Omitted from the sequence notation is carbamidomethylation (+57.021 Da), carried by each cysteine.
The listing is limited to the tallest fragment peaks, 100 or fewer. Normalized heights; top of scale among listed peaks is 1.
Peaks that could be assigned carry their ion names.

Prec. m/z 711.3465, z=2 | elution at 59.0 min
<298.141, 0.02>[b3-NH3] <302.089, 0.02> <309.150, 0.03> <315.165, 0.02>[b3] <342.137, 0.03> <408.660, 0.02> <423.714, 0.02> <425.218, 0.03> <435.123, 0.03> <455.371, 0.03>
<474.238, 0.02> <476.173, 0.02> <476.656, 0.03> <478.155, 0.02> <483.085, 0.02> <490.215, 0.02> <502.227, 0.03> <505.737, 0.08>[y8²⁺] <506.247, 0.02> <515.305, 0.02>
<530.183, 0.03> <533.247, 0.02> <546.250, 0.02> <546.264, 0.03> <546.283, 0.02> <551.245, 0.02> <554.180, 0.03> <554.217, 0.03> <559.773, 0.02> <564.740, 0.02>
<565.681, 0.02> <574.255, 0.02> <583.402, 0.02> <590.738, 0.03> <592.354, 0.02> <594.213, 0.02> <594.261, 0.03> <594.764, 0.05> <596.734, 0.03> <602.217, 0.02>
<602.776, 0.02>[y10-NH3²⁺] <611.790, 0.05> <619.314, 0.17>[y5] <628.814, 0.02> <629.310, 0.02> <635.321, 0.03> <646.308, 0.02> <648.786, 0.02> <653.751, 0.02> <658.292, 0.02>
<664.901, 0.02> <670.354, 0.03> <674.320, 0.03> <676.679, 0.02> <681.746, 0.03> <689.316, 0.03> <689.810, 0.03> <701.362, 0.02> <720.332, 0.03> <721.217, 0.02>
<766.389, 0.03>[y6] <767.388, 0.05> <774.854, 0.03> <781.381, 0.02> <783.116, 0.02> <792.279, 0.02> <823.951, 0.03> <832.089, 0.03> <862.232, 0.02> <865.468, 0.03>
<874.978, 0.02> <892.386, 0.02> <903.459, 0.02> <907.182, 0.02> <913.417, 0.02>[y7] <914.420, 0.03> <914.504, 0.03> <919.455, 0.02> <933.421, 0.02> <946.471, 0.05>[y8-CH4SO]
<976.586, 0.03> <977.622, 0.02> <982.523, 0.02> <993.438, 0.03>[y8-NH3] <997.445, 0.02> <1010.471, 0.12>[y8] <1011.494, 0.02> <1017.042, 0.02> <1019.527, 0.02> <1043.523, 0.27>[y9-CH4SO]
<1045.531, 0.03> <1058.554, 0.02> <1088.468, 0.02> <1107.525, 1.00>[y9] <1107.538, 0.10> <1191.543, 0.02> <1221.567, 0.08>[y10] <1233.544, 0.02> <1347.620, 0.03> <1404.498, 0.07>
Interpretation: SLNPPM[Oxidation]FPSPYR
Conf.: 0.99
Molecular formula: C65H96N16O18S
Mass error: -1.7 ppm
Matched intensity: 46%
Neutral mass: 1420.678 Da
Residues whose order the peaks leave open: S1-L2, P8-R12

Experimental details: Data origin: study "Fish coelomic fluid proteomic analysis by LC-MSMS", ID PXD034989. Digestion of the proteins employed trypsin. MS/MS acquired on timsTOF Pro.